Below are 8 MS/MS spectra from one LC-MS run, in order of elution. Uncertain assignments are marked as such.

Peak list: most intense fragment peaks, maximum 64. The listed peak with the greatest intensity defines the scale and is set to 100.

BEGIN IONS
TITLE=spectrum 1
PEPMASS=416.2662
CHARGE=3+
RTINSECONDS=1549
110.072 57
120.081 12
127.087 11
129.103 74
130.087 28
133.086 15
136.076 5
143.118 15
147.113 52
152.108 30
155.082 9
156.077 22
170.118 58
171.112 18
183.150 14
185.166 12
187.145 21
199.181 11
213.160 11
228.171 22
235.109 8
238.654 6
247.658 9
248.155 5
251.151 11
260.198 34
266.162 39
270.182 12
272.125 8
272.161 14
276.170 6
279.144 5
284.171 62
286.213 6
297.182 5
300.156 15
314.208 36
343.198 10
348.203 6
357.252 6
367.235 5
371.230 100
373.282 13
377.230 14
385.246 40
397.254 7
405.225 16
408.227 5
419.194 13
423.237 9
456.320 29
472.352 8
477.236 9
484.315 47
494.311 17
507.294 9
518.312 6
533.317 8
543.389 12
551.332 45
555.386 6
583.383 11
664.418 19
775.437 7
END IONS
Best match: VK[hydroxyisobutyryl]GLVLGPIHK
Confidence in the match: moderate, 70%
Next best: something else, very low, 30%
Observed mass: 1245.777 Da
Assignments: 147.113: y1, 284.171: y2, 397.254: y3, 494.311: y4, 247.658: y4²⁺, 551.332: y5, 276.170: y5²⁺, 664.418: y6, 314.208: b2, 371.230: b3, 484.315: b4, 583.383: b5, 129.103: y1-H2O, 130.087: y1-NH3, 266.162: y2-H2O, 297.182: b2-NH3, 286.213: a2, 456.320: a4, 555.386: a5, 127.087: int(GP-CO), 143.118: int(GL-CO), 155.082: int(GP), 171.112: int(GL), 185.166: int(LV-CO), 213.160: int(LV), 251.151: int(IH), 270.182: int(GLV), 272.161: int(K[hydroxyisobutyryl]G), 348.203: int(PIH), 367.235: int(VLGP), 385.246: int(K[hydroxyisobutyryl]GL), 405.225: int(GPIH), 110.072: H immonium

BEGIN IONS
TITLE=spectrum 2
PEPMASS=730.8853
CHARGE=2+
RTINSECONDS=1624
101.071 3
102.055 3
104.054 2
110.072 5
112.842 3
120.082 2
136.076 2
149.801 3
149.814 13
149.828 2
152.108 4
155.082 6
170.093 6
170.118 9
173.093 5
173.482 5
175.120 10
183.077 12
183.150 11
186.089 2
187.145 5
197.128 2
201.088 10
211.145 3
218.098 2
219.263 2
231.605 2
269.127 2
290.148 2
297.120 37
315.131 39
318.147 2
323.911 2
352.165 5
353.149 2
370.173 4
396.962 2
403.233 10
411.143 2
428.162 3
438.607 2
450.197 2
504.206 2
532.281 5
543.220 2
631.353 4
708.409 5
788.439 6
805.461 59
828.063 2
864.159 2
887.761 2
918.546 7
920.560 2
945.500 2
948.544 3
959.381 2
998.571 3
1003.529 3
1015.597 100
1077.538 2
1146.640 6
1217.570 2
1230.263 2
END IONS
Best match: EANMPLPGYK[hydroxyisobutyryl]VR
Confidence in the match: high, 90%
Monoisotopic mass: 1459.7493 Da; Bond coverage: 7 of 11; Protein's organism: Mus musculus; Observed mass: 1459.756 Da; Order taken from the database: E1-A2, G8-V11
Assignments: 175.120: y1, 708.409: y5, 805.461: y6, 403.233: y6²⁺, 918.546: y7, 1015.597: y8, 1146.640: y9, 201.088: b2, 315.131: b3, 543.220: b5, 788.439: y6-NH3, 998.571: y8-NH3, 183.077: b2-H2O, 297.120: b3-H2O, 428.162: b4-H2O, 102.055: a1, 173.093: a2, 155.082: int(PG), 183.150: int(PL-CO), 186.089: int(AN), 211.145: int(PL), 318.147: int(PGY), 532.281: int(PGYK[hydroxyisobutyryl]), 104.054: M immonium, 136.076: Y immonium

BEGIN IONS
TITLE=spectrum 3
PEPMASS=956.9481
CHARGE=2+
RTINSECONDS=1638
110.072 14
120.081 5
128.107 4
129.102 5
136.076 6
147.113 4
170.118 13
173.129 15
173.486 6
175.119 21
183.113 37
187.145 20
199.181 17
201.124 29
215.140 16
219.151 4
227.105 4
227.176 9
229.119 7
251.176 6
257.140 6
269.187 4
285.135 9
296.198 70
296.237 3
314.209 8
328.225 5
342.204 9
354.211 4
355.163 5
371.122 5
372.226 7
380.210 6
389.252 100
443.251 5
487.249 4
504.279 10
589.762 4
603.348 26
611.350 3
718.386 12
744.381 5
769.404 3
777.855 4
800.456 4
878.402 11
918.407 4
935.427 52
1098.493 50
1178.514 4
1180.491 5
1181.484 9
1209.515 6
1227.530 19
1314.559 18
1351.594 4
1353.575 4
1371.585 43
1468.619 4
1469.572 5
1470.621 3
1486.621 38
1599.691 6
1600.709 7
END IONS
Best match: VTLLDGSEYGC[Carbamidomethyl]DVDK[hydroxyisobutyryl]R
Confidence in the match: high, 90%
Monoisotopic mass: 1911.8884 Da; Bond coverage: 13 of 15; Observed mass: 1911.882 Da; Order taken from the database: V1-T2, C11-D12
Assignments: 175.119: y1, 389.252: y2, 504.279: y3, 603.348: y4, 878.402: y6, 935.427: y7, 1098.493: y8, 1227.530: y9, 1314.559: y10, 1371.585: y11, 1486.621: y12, 1599.691: y13, 201.124: b2, 314.209: b3, 372.226: y2-NH3, 487.249: y3-NH3, 918.407: y7-NH3, 1209.515: y9-H2O, 1353.575: y11-H2O, 1468.619: y12-H2O, 1469.572: y12-NH3, 183.113: b2-H2O, 296.198: b3-H2O, 173.129: a2, 187.145: int(TL-CO), 199.181: int(LL-CO), 215.140: int(TL), 227.176: int(LL), 229.119: int(LD), 328.225: int(TLL), 342.204: int(LLD), 443.251: int(TLLD), 136.076: Y immonium

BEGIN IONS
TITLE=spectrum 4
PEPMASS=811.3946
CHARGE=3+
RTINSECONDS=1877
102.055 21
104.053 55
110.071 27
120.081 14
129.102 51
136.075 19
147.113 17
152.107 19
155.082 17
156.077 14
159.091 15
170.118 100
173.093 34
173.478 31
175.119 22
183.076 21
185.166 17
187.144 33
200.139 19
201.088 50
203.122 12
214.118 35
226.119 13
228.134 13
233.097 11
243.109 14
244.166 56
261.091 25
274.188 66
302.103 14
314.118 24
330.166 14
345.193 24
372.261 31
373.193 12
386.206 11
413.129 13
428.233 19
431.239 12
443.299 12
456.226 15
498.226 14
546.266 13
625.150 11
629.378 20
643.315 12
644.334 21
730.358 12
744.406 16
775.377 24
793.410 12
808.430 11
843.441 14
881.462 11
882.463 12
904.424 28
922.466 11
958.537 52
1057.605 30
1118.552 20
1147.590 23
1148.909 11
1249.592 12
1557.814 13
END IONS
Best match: EAMEDGEIDGNK[hydroxyisobutyryl]VTLDWAKPK
Confidence in the match: high, 85%
Next best: something else, very low, 15%
Monoisotopic mass: 2431.1577 Da; Bond coverage: 9 of 20; Protein's organism: Mus musculus; Observed mass: 2431.162 Da; Order taken from the database: E1-A2, M3-K12, T14-L15
Assignments: 147.113: y1, 244.166: y2, 372.261: y3, 443.299: y4, 629.378: y5, 744.406: y6, 958.537: y8, 1057.605: y9, 201.088: b2, 129.102: y1-H2O, 183.076: b2-H2O, 314.118: b3-H2O, 102.055: a1, 173.093: a2, 330.166: int(TLD), 386.206: int(GNK[hydroxyisobutyryl]), 104.053: M immonium, 159.091: W immonium

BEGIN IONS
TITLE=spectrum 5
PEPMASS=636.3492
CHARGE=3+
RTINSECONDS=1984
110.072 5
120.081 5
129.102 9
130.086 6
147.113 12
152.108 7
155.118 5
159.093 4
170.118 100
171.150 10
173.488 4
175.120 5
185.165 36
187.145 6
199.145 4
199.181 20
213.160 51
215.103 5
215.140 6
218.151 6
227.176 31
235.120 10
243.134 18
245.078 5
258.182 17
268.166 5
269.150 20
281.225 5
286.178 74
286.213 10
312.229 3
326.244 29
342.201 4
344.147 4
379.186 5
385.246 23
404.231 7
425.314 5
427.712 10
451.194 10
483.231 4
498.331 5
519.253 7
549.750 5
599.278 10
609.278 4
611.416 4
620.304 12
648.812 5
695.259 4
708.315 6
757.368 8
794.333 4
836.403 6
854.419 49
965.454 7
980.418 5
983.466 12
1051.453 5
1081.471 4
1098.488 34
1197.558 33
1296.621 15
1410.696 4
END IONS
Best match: AK[hydroxyisobutyryl]VLLVVDEPHTDWAK
Confidence in the match: high, 90%
Monoisotopic mass: 1906.0200 Da; Bond coverage: 14 of 15; Protein's organism: Mus musculus; Observed mass: 1906.026 Da; Order taken from the database: A1-K2
Assignments: 147.113: y1, 218.151: y2, 404.231: y3, 519.253: y4, 620.304: y5, 757.368: y6, 379.186: y6²⁺, 854.419: y7, 427.712: y7²⁺, 983.466: y8, 1098.488: y9, 549.750: y9²⁺, 1197.558: y10, 599.278: y10²⁺, 1296.621: y11, 648.812: y11²⁺, 286.178: b2, 385.246: b3, 498.331: b4, 611.416: b5, 129.102: y1-H2O, 130.086: y1-NH3, 836.403: y7-H2O, 965.454: y8-H2O, 483.231: y8-H2O²⁺, 1081.471: y9-NH3, 268.166: b2-H2O, 269.150: b2-NH3, 258.182: a2, 171.150: int(VV-CO), 185.165: int(VL-CO), 199.145: int(VV), 199.181: int(LL-CO), 213.160: int(VL), 215.103: int(VD), 227.176: int(LL), 235.120: int(PH), 245.078: int(DE), 312.229: int(LVV), 326.244: int(VLL), 344.147: int(VDE), 425.314: int(VLLV), 451.194: int(PHTD), 708.315: int(PHTDWA), 110.072: H immonium, 159.093: W immonium

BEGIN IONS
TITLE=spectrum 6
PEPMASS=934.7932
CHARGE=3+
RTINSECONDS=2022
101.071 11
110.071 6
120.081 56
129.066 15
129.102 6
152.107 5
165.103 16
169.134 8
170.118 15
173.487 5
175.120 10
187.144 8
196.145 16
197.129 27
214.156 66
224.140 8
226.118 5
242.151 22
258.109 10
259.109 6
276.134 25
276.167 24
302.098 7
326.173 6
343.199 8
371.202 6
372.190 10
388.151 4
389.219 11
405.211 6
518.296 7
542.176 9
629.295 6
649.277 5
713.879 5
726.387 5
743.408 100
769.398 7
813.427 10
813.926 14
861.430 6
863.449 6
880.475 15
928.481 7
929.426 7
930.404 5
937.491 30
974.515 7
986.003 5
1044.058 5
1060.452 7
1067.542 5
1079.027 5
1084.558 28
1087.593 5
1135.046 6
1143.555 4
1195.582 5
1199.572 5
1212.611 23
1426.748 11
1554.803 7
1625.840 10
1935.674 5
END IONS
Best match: QIFQEADDMVAQK[hydroxyisobutyryl]QFGHPQIETR
Confidence in the match: high, 90%
Monoisotopic mass: 2801.3443 Da; Bond coverage: 17 of 22; Protein's organism: Mus musculus; Observed mass: 2801.358 Da; Order taken from the database: Q1-I2, E5-D7, M9-V10, P18-Q19
Assignments: 175.120: y1, 276.167: y2, 405.211: y3, 518.296: y4, 743.408: y6, 880.475: y7, 937.491: y8, 1084.558: y9, 1212.611: y10, 1426.748: y11, 713.879: y11²⁺, 1554.803: y12, 1625.840: y13, 813.427: y13²⁺, 928.481: y15²⁺, 986.003: y16²⁺, 1143.555: y19²⁺, 242.151: b2, 389.219: b3, 1199.572: b20²⁺, 726.387: y6-NH3, 863.449: y7-NH3, 1067.542: y9-NH3, 1195.582: y10-NH3, 769.398: y12-NH3²⁺, 1135.046: y19-NH3²⁺, 224.140: b2-H2O, 372.190: b3-NH3, 629.295: b5-NH3, 1060.452: b9-H2O, 101.071: a1, 214.156: a2, 226.118: int(PQ), 258.109: int(QE), 276.134: int(FQ), 302.098: int(ADD), 343.199: int(QK[hydroxyisobutyryl]), 110.071: H immonium, 120.081: F immonium, 813.926: y13²⁺ isotope

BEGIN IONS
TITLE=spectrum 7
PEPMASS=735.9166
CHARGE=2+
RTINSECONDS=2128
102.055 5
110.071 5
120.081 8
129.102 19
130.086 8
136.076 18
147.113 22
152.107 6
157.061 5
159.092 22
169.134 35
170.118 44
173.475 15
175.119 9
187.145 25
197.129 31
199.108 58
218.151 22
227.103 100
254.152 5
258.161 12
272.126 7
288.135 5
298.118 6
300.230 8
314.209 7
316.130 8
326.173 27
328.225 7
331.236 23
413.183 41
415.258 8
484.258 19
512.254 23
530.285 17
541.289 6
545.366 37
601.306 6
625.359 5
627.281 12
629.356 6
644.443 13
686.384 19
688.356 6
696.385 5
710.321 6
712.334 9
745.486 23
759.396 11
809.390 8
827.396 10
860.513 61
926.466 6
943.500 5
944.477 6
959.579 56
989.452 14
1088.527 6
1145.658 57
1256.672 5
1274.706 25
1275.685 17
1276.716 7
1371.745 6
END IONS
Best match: VPEWVDTVK[hydroxyisobutyryl]LAK
Confidence in the match: high, 90%
Monoisotopic mass: 1469.8130 Da; Bond coverage: 11 of 11; Protein's organism: Mus musculus; Observed mass: 1469.819 Da; Order taken from the database: none
Assignments: 147.113: y1, 218.151: y2, 331.236: y3, 545.366: y4, 644.443: y5, 745.486: y6, 860.513: y7, 959.579: y8, 1145.658: y9, 1274.706: y10, 1371.745: y11, 686.384: y11²⁺, 197.129: b2, 326.173: b3, 512.254: b4, 827.396: b7, 926.466: b8, 129.102: y1-H2O, 130.086: y1-NH3, 314.209: y3-NH3, 809.390: b7-H2O, 169.134: a2, 484.258: a4, 199.108: int(PE-CO), 227.103: int(PE), 288.135: int(EW-CO), 298.118: int(EW-H2O), 300.230: int(K[hydroxyisobutyryl]L-CO), 316.130: int(EW), 328.225: int(K[hydroxyisobutyryl]L), 413.183: int(PEW), 415.258: int(TVK[hydroxyisobutyryl]), 530.285: int(DTVK[hydroxyisobutyryl]), 627.281: int(PEWVD), 102.055: E immonium, 159.092: W immonium

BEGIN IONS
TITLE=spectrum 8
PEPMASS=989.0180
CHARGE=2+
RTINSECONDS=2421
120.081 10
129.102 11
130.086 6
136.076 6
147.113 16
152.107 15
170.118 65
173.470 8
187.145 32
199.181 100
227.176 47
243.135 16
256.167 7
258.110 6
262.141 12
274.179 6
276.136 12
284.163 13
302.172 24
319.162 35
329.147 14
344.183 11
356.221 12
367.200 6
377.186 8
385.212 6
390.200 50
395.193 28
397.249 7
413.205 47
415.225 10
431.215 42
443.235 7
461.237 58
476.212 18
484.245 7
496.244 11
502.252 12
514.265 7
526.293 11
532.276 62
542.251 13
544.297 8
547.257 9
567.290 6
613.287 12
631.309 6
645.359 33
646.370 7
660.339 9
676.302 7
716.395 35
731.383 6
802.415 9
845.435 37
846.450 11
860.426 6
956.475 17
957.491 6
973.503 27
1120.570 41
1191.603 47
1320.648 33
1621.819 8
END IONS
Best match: LIESK[hydroxyisobutyryl]EAFQEALAAAGDK
Confidence in the match: high, 90%
Monoisotopic mass: 1976.0102 Da; Bond coverage: 15 of 17; Protein's organism: Mus musculus; Observed mass: 1976.021 Da; Order taken from the database: S4-K5
Assignments: 147.113: y1, 262.141: y2, 319.162: y3, 390.200: y4, 461.237: y5, 532.276: y6, 645.359: y7, 716.395: y8, 845.435: y9, 973.503: y10, 1120.570: y11, 1191.603: y12, 1320.648: y13, 1621.819: y15, 227.176: b2, 356.221: b3, 129.102: y1-H2O, 130.086: y1-NH3, 514.265: y6-H2O, 956.475: y10-NH3, 199.181: a2, 243.135: int(IE), 256.167: int(ALA), 258.110: int(QE), 274.179: int(SK[hydroxyisobutyryl]-CO), 276.136: int(FQ), 284.163: int(SK[hydroxyisobutyryl]-H2O), 302.172: int(SK[hydroxyisobutyryl]), 329.147: int(QEA), 344.183: int(K[hydroxyisobutyryl]E), 385.212: int(EALA), 413.205: int(ESK[hydroxyisobutyryl]-H2O), 431.215: int(ESK[hydroxyisobutyryl]), 476.212: int(EAFQ), 502.252: int(SK[hydroxyisobutyryl]EA), 544.297: int(IESK[hydroxyisobutyryl]), 120.081: F immonium

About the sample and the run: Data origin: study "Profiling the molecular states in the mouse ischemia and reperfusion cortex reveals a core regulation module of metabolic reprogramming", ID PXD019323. The sample was sourced from Mus musculus. The digesting enzyme was trypsin. Data were collected with HCD fragmentation on Q Exactive Plus.